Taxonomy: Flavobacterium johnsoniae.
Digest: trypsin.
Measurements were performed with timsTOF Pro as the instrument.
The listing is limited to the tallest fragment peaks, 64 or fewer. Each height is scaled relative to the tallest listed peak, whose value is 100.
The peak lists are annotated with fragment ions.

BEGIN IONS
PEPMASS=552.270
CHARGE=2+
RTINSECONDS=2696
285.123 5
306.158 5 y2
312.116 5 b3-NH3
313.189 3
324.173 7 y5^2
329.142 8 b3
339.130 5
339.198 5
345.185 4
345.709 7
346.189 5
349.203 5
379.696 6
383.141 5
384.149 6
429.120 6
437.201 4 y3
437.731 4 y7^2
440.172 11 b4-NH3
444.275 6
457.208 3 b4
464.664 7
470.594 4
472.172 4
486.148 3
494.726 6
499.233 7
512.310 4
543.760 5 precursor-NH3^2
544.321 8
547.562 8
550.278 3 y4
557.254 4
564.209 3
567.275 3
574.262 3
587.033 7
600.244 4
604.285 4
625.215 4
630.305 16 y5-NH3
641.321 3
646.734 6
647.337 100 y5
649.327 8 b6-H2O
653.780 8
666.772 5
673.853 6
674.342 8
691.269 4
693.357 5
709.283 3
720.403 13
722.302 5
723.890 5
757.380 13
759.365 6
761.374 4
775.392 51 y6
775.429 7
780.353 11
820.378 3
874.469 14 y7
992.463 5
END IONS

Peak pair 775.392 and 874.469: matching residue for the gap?
Gap: 99.077 | Match: valine (V) | Residue mass: 99.068

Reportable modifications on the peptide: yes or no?
No modifications to list.

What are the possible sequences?
1. DNVQPLMMR | 0.99